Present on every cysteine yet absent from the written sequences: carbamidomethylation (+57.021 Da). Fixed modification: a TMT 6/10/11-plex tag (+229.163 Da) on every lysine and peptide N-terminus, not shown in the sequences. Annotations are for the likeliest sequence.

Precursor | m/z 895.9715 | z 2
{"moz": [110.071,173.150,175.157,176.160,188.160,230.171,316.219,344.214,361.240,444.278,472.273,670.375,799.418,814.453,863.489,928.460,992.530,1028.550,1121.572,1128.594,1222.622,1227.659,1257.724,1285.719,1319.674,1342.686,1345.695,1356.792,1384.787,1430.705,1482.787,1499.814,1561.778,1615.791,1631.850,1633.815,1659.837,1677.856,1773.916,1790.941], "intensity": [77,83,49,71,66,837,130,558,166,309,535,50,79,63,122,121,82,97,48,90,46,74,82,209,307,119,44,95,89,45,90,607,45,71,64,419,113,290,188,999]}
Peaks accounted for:
230.171 → cleaved tag
316.219 → a1
344.214 → b1
444.278 → a2
472.273 → b2
670.375 → b4
799.418 → b5
814.453 → PTEEK internal
863.489 → y5
928.460 → b6
992.530 → y6
1121.572 → y7
1222.622 → y8
1257.724 → a7
1285.719 → b7
1319.674 → y9
1356.792 → a8
1384.787 → b8
1430.705 → y10-NH3
1482.787 → b9-NH3
1499.814 → b9
1631.850 → a10
1659.837 → b10
1790.941 → parent
Top hit: NQPTEEKVDCI - 0.99
Matched intensity: 74% | Neutral mass: 1789.928 Da | Stretches of unproven order: none

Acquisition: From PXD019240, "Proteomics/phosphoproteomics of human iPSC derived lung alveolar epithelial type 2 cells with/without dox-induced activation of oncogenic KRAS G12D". The sample originates from Homo sapiens. Experimental condition: strain: iPSC line with NKX2-1 GFP and SFTPC tdTomato reporters; material: iPSC-derived alveolar epithelial type 2 cells; genotype: doxycycline-inducible KRAS G12D in AAVS1; extract: whole proteome; tmt mix: doxycycline vs vehicle. Enzyme: trypsin. Instrument for these spectra: Q Exactive HF-X. Charge deconvolution was applied to those fragments whose charge was readable.